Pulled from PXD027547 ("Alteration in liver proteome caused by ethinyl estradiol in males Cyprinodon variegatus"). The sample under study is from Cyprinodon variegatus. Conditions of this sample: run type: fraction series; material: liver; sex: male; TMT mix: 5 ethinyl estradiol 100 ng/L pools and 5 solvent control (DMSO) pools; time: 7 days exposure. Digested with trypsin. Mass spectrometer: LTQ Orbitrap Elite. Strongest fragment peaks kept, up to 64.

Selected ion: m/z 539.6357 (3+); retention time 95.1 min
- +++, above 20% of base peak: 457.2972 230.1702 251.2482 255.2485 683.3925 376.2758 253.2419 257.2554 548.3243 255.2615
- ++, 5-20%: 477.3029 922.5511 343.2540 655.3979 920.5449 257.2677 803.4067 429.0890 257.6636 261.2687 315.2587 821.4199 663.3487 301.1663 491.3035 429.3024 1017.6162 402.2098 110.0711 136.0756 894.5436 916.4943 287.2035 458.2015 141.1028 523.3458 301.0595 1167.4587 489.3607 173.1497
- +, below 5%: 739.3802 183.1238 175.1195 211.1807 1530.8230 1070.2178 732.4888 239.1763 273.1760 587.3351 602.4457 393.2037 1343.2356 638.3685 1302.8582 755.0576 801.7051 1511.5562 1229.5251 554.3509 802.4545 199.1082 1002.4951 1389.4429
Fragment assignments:
457.2972: b2
230.1702: intact tag
683.3925: b4
376.2758: y1
548.3243: y3
343.2540: b1
655.3979: a4
803.4067: y6-H2O
315.2587: a1
821.4199: y6
663.3487: y4
491.3035: y2
429.3024: a2
402.2098: y6-H2O(2+)
916.4943: y7-H2O
554.3509: b3
First choice: (+229.16)-LNPEIGTDGDK(+229.16)
Probability correct: 0.99
Formula: C64[13C]8H119N15[15N]2O24 | Theoretical neutral mass: 1615.8823 Da | Matched intensity: 44% | Bonds covered: 9 of 10 | Taxon: Cyprinodon variegatus